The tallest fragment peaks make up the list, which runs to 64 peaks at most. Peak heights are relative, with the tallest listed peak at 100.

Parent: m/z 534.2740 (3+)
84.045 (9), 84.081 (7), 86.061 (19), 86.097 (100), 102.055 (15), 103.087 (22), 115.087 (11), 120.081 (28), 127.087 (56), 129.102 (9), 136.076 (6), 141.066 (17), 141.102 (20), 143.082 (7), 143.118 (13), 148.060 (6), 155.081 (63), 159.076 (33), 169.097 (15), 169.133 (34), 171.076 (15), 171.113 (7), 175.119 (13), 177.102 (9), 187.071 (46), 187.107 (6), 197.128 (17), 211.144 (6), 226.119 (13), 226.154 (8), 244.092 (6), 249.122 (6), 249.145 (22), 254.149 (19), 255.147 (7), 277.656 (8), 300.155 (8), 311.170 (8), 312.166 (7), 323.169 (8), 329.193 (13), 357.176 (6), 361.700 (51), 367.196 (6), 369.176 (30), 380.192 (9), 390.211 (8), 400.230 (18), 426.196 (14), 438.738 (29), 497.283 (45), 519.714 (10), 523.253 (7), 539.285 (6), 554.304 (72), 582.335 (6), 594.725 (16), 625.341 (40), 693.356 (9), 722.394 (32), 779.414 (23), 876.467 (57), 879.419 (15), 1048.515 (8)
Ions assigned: 175.119 [y1 +R] | 329.193 [y3 +GP] | 400.230 [y4 +A] | 497.283 [y5 +P] | 249.145 [y5 2+] | 554.304 [y6 +G] | 277.656 [y6 2+] | 625.341 [y7 +A] | 722.394 [y8 +P] | 361.700 [y8 2+] | 779.414 [y9 +G] | 390.211 [y9 2+] | 876.467 [y10 +P] | 438.738 [y10 2+] | 1048.515 [y12 +GN(deam)] | 187.071 [b2 +GE] | 300.155 [b3 +L] | 357.176 [b4 +G] | 879.419 [b10] | 255.147 [y2-NH3] | 312.166 [y3-NH3] | 159.076 [a2] | 127.087 [internal GP-CO] | 141.102 [internal PA-CO] | 143.118 [internal LG-CO] | 155.081 [internal GP] | 169.097 [internal PA] | 169.133 [internal PV-CO] | 171.113 [internal LG] | 197.128 [internal PV] | 226.119 [internal GPA] | 254.149 [internal GPV] | 311.170 [internal GPVG] | 323.169 [internal PGPA] | 369.176 [internal PVGN(deam)] | 380.192 [internal PGPAG] | 523.253 [internal PVGN(deam)PG] | 84.045 [imm(E-H2O)] | 86.097 [imm(L/I)] | 102.055 [imm(E)]
Proposed peptide: GELGPVGN(deam)PGPAGPAGPR
Conf.: 50%
Could also be: GEIGPVGN(deam)PGPAGPAGPR - 50%
The sequence fits with Ile and with Leu.
Observed mass: 1599.800 Da

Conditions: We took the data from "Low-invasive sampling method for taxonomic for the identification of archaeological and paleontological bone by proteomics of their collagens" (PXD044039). Recorded for this sample: material: bone. For digestion, trypsin was used. The experiment used Q Exactive Plus as its mass spectrometer.